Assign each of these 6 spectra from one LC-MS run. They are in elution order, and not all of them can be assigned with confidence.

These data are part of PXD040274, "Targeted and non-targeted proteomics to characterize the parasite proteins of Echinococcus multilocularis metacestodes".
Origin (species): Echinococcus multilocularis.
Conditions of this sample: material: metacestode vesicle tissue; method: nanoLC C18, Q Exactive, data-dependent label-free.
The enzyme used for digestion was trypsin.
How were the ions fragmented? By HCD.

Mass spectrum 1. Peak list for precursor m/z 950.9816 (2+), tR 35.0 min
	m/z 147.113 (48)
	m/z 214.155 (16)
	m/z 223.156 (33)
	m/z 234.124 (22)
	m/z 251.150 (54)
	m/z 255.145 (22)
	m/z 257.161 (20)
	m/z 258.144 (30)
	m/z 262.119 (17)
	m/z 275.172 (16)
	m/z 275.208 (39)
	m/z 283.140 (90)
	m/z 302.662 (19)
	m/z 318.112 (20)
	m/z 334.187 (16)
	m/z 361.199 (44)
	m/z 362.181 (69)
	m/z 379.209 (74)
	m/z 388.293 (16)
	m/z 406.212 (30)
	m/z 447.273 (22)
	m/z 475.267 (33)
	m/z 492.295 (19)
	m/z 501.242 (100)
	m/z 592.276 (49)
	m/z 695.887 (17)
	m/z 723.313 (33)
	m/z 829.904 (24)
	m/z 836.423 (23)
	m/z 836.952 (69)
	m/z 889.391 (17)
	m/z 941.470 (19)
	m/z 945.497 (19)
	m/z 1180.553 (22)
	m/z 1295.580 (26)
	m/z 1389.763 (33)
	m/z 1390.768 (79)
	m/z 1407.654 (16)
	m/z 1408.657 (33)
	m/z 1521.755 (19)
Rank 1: QLHLLDSQ[+0.9840]QLMGEMQK with an M+1 precursor
Confidence: weak, 40%
Could also be: QLHLLDSQQ[+0.9840]LMGEMQK with an M+1 precursor - very weak, 30%; QLHLLDSQQLMGEMQK with an M+2 precursor - very weak, 20%
The extra dalton could be deamidation or an isotope peak.
Peak identities (first sequence):
	m/z 147.113 (48) <y(1)+>
	m/z 214.155 (16) <a(2)+>
	m/z 223.156 (33) <int(LH-CO)>
	m/z 234.124 (22) <?>
	m/z 251.150 (54) <int(LH)>
	m/z 255.145 (22) <?>
	m/z 257.161 (20) <y(2)-H2O+>
	m/z 258.144 (30) <y(2)-NH3+>
	m/z 262.119 (17) <?>
	m/z 275.172 (16) <y(2)+>
	m/z 275.208 (39) <?>
	m/z 283.140 (90) <?>
	m/z 302.662 (19) <?>
	m/z 318.112 (20) <int(MGE)>
	m/z 334.187 (16) <?>
	m/z 361.199 (44) <b(3)-H2O+>
	m/z 362.181 (69) <b(3)-NH3+>
	m/z 379.209 (74) <b(3)+>
	m/z 388.293 (16) <?>
	m/z 406.212 (30) <y(3)+>
	m/z 447.273 (22) <?>
	m/z 475.267 (33) <b(4)-NH3+>
	m/z 492.295 (19) <b(4)+>
	m/z 501.242 (100) <?>
	m/z 592.276 (49) <y(5)+>
	m/z 695.887 (17) <?>
	m/z 723.313 (33) <y(6)+>
	m/z 829.904 (24) <y(14)++>
	m/z 836.423 (23) <?>
	m/z 836.952 (69) <?>
	m/z 889.391 (17) <?>
	m/z 941.470 (19) <p-H2O++>
	m/z 945.497 (19) <?>
	m/z 1180.553 (22) <y(10)+>
	m/z 1295.580 (26) <y(11)+>
	m/z 1389.763 (33) <?>
	m/z 1390.768 (79) <?>
	m/z 1407.654 (16) <?>
	m/z 1408.657 (33) <y(12)+>
	m/z 1521.755 (19) <y(13)+>

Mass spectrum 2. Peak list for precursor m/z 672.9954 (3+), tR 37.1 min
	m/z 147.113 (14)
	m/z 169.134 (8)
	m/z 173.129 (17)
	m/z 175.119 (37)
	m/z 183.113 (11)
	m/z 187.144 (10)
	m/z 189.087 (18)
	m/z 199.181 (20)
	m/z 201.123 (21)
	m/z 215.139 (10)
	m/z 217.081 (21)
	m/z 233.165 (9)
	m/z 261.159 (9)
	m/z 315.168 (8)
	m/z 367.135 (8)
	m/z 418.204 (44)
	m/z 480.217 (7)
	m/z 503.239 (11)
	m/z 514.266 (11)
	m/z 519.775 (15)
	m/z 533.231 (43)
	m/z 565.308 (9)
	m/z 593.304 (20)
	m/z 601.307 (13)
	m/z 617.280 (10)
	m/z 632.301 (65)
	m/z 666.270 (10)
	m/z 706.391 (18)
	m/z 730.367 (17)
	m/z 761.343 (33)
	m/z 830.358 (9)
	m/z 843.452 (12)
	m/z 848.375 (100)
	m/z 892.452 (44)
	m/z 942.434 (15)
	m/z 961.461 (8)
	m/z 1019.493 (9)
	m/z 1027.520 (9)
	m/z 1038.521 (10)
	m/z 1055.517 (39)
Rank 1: LLNDHIADYLSEVDNER with an M+1 precursor
Confidence: very strong, 99%
Matched intensity: 75%
Peak identities:
	m/z 147.113 (14) <?>
	m/z 169.134 (8) <?>
	m/z 173.129 (17) <int(LS-CO)>
	m/z 175.119 (37) <y(1)+>
	m/z 183.113 (11) <int(LS-H2O)>
	m/z 187.144 (10) <?>
	m/z 189.087 (18) <int(SE-CO)>
	m/z 199.181 (20) <a(2)+>
	m/z 201.123 (21) <int(LS)>
	m/z 215.139 (10) <?>
	m/z 217.081 (21) <int(SE)>
	m/z 233.165 (9) <?>
	m/z 261.159 (9) <?>
	m/z 315.168 (8) <?>
	m/z 367.135 (8) <int(NDH)>
	m/z 418.204 (44) <y(3)+>
	m/z 480.217 (7) <int(LNDH)>
	m/z 503.239 (11) <?>
	m/z 514.266 (11) <?>
	m/z 519.775 (15) <?>
	m/z 533.231 (43) <y(4)+>
	m/z 565.308 (9) <a(5)+>
	m/z 593.304 (20) <b(5)+>
	m/z 601.307 (13) <?>
	m/z 617.280 (10) <?>
	m/z 632.301 (65) <y(5)+>
	m/z 666.270 (10) <?>
	m/z 706.391 (18) <b(6)+>
	m/z 730.367 (17) <?>
	m/z 761.343 (33) <y(6)+>
	m/z 830.358 (9) <y(7)-H2O+>
	m/z 843.452 (12) <?>
	m/z 848.375 (100) <y(7)+>
	m/z 892.452 (44) <b(8)+>
	m/z 942.434 (15) <?>
	m/z 961.461 (8) <y(8)+>
	m/z 1019.493 (9) <?>
	m/z 1027.520 (9) <a(9)+>
	m/z 1038.521 (10) <?>
	m/z 1055.517 (39) <b(9)+>

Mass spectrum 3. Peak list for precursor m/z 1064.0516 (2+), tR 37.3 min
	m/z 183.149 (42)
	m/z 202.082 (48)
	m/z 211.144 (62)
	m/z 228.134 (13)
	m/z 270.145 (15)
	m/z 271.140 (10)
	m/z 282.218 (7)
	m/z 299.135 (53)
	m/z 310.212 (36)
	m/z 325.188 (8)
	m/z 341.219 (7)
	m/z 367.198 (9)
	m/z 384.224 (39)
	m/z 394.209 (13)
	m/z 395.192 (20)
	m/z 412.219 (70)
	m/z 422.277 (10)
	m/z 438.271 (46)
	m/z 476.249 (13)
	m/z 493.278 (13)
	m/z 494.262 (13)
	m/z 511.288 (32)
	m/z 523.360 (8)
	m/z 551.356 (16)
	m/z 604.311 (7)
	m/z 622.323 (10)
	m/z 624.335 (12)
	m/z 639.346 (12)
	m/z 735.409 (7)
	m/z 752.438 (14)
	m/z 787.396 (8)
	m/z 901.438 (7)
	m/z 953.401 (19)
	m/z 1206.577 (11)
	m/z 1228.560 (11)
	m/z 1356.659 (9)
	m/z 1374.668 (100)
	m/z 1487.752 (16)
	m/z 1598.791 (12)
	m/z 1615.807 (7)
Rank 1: SNPLVQLPAGTFNYSDFKK with an M+1 precursor
Confidence: very strong, 99%
Matched intensity: 88%
Peak identities:
	m/z 183.149 (42) <int(PL-CO)>
	m/z 202.082 (48) <b(2)+>
	m/z 211.144 (62) <int(PL)>
	m/z 228.134 (13) <int(VQ)>
	m/z 270.145 (15) <?>
	m/z 271.140 (10) <a(3)+>
	m/z 282.218 (7) <?>
	m/z 299.135 (53) <b(3)+>
	m/z 310.212 (36) <int(PLV)>
	m/z 325.188 (8) <int(NPL)>
	m/z 341.219 (7) <int(LVQ)>
	m/z 367.198 (9) <?>
	m/z 384.224 (39) <a(4)+>
	m/z 394.209 (13) <b(4)-H2O+>
	m/z 395.192 (20) <b(4)-NH3+>
	m/z 412.219 (70) <b(4)+>
	m/z 422.277 (10) <y(3)+>
	m/z 438.271 (46) <int(PLVQ)>
	m/z 476.249 (13) <?>
	m/z 493.278 (13) <b(5)-H2O+>
	m/z 494.262 (13) <b(5)-NH3+>
	m/z 511.288 (32) <b(5)+>
	m/z 523.360 (8) <?>
	m/z 551.356 (16) <int(PLVQL)>
	m/z 604.311 (7) <?>
	m/z 622.323 (10) <b(6)-NH3+>
	m/z 624.335 (12) <y(5)+>
	m/z 639.346 (12) <b(6)+>
	m/z 735.409 (7) <b(7)-NH3+>
	m/z 752.438 (14) <?>
	m/z 787.396 (8) <y(6)+>
	m/z 901.438 (7) <y(7)+>
	m/z 953.401 (19) <?>
	m/z 1206.577 (11) <y(10)+>
	m/z 1228.560 (11) <?>
	m/z 1356.659 (9) <y(12)-H2O+>
	m/z 1374.668 (100) <y(12)+>
	m/z 1487.752 (16) <y(13)+>
	m/z 1598.791 (12) <y(14)-NH3+>
	m/z 1615.807 (7) <y(14)+>

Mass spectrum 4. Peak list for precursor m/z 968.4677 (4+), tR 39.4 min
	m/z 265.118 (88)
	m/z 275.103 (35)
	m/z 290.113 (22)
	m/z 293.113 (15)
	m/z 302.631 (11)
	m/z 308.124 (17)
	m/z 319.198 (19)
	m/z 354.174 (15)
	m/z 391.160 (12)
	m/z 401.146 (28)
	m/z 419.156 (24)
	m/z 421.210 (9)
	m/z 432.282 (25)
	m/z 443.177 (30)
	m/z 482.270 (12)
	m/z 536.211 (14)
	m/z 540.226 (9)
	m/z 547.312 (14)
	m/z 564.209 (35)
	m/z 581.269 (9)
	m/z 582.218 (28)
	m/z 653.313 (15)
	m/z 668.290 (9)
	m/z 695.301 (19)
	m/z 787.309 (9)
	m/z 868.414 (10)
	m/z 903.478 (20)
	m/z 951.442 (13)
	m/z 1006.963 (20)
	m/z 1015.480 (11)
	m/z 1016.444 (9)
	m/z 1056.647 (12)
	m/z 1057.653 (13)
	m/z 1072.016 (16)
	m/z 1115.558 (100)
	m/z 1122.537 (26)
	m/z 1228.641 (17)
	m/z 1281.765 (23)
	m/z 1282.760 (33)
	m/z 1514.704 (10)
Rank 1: EYGSYLKPGAQSGTSVTLQFDC[+57.0215]NHLPDNLEDLATK with an M+2 precursor
Confidence: strong, 90%
Matched intensity: 66%
Peak identities:
	m/z 265.118 (88) <a(2)+>
	m/z 275.103 (35) <b(2)-H2O+>
	m/z 290.113 (22) <int(YGS-H2O)>
	m/z 293.113 (15) <b(2)+>
	m/z 302.631 (11) <?>
	m/z 308.124 (17) <int(YGS)>
	m/z 319.198 (19) <y(3)+>
	m/z 354.174 (15) <?>
	m/z 391.160 (12) <int(QFD)>
	m/z 401.146 (28) <?>
	m/z 419.156 (24) <b(4)-H2O+>
	m/z 421.210 (9) <b(7)++>
	m/z 432.282 (25) <y(4)+>
	m/z 443.177 (30) <?>
	m/z 482.270 (12) <?>
	m/z 536.211 (14) <?>
	m/z 540.226 (9) <?>
	m/z 547.312 (14) <y(5)+>
	m/z 564.209 (35) <?>
	m/z 581.269 (9) <?>
	m/z 582.218 (28) <b(5)-H2O+>
	m/z 653.313 (15) <?>
	m/z 668.290 (9) <?>
	m/z 695.301 (19) <b(6)-H2O+>
	m/z 787.309 (9) <?>
	m/z 868.414 (10) <?>
	m/z 903.478 (20) <y(8)+>
	m/z 951.442 (13) <y(16)++>
	m/z 1006.963 (20) <y(17)-NH3++>
	m/z 1015.480 (11) <y(17)++>
	m/z 1016.444 (9) <?>
	m/z 1056.647 (12) <?>
	m/z 1057.653 (13) <?>
	m/z 1072.016 (16) <y(18)++>
	m/z 1115.558 (100) <y(10)+>
	m/z 1122.537 (26) <y(19)++>
	m/z 1228.641 (17) <y(11)+>
	m/z 1281.765 (23) <?>
	m/z 1282.760 (33) <?>
	m/z 1514.704 (10) <y(28)++>

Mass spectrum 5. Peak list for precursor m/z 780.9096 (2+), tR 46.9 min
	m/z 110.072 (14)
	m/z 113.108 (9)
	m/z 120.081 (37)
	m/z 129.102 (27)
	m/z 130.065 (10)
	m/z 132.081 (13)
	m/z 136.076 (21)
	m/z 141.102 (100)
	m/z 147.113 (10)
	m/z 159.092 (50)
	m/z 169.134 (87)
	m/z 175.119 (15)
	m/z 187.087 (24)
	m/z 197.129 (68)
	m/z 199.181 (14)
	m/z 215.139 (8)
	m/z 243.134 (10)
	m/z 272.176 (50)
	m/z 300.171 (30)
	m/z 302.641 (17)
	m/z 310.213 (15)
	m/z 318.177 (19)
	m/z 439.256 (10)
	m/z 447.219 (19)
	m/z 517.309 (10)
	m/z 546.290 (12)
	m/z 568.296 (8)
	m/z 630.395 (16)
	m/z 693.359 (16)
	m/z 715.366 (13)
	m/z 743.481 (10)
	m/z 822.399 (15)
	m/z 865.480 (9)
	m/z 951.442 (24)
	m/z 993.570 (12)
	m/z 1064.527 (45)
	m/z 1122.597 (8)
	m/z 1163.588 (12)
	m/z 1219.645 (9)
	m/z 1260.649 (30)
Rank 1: IWPVLEEFVEGNK with an M+1 precursor
Confidence: very strong, 99%
Matched intensity: 66%
Peak identities:
	m/z 110.072 (14) <?>
	m/z 113.108 (9) <?>
	m/z 120.081 (37) <imm. F>
	m/z 129.102 (27) <y(1)-H2O+>
	m/z 130.065 (10) <?>
	m/z 132.081 (13) <?>
	m/z 136.076 (21) <?>
	m/z 141.102 (100) <?>
	m/z 147.113 (10) <y(1)+>
	m/z 159.092 (50) <imm. W>
	m/z 169.134 (87) <int(PV-CO)>
	m/z 175.119 (15) <?>
	m/z 187.087 (24) <?>
	m/z 197.129 (68) <int(PV)>
	m/z 199.181 (14) <?>
	m/z 215.139 (8) <int(LE-CO)>
	m/z 243.134 (10) <int(LE)>
	m/z 272.176 (50) <a(2)+>
	m/z 300.171 (30) <b(2)+>
	m/z 302.641 (17) <?>
	m/z 310.213 (15) <int(PVL)>
	m/z 318.177 (19) <y(3)+>
	m/z 439.256 (10) <int(PVLE)>
	m/z 447.219 (19) <y(4)+>
	m/z 517.309 (10) <?>
	m/z 546.290 (12) <y(5)+>
	m/z 568.296 (8) <int(PVLEE)>
	m/z 630.395 (16) <?>
	m/z 693.359 (16) <y(6)+>
	m/z 715.366 (13) <int(PVLEEF)>
	m/z 743.481 (10) <?>
	m/z 822.399 (15) <y(7)+>
	m/z 865.480 (9) <?>
	m/z 951.442 (24) <y(8)+>
	m/z 993.570 (12) <?>
	m/z 1064.527 (45) <y(9)+>
	m/z 1122.597 (8) <?>
	m/z 1163.588 (12) <y(10)+>
	m/z 1219.645 (9) <?>
	m/z 1260.649 (30) <y(11)+>

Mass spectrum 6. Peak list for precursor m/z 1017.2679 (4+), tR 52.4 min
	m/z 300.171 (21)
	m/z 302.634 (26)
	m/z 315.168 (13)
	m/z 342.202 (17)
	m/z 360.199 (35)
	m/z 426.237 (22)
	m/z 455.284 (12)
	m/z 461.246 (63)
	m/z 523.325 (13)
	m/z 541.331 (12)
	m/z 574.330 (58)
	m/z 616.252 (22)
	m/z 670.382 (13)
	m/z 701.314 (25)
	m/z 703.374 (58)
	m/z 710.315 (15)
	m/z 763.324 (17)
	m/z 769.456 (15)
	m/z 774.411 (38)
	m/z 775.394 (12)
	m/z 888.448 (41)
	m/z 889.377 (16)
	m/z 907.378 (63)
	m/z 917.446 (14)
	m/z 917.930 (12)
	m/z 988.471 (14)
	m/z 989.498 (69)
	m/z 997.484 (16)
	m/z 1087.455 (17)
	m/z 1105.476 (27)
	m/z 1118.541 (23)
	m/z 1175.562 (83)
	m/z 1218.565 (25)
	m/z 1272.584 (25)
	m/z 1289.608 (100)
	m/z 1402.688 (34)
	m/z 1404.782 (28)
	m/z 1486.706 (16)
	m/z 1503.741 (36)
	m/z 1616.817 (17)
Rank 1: KDEAGDFGSPTLNSFLTAAALLEVLTLNGETNAELTNAR with an M+2 precursor
Confidence: very strong, 98%
Matched intensity: 84%
Peak identities:
	m/z 300.171 (21) <?>
	m/z 302.634 (26) <?>
	m/z 315.168 (13) <int(LNS)>
	m/z 342.202 (17) <int(LEV)>
	m/z 360.199 (35) <y(3)+>
	m/z 426.237 (22) <int(PTLN)>
	m/z 455.284 (12) <int(LLEV)>
	m/z 461.246 (63) <y(4)+>
	m/z 523.325 (13) <?>
	m/z 541.331 (12) <?>
	m/z 574.330 (58) <y(5)+>
	m/z 616.252 (22) <b(6)+>
	m/z 670.382 (13) <?>
	m/z 701.314 (25) <b(14)-H2O++>
	m/z 703.374 (58) <y(6)+>
	m/z 710.315 (15) <b(14)++>
	m/z 763.324 (17) <b(7)+>
	m/z 769.456 (15) <?>
	m/z 774.411 (38) <y(7)+>
	m/z 775.394 (12) <?>
	m/z 888.448 (41) <y(8)+>
	m/z 889.377 (16) <?>
	m/z 907.378 (63) <b(9)+>
	m/z 917.446 (14) <?>
	m/z 917.930 (12) <b(18)-NH3++>
	m/z 988.471 (14) <b(20)-H2O++>
	m/z 989.498 (69) <y(9)+>
	m/z 997.484 (16) <b(20)++>
	m/z 1087.455 (17) <?>
	m/z 1105.476 (27) <b(11)+>
	m/z 1118.541 (23) <y(10)+>
	m/z 1175.562 (83) <y(11)+>
	m/z 1218.565 (25) <b(12)+>
	m/z 1272.584 (25) <y(12)-NH3+>
	m/z 1289.608 (100) <y(12)+>
	m/z 1402.688 (34) <y(13)+>
	m/z 1404.782 (28) <?>
	m/z 1486.706 (16) <y(14)-NH3+>
	m/z 1503.741 (36) <y(14)+>
	m/z 1616.817 (17) <y(15)+>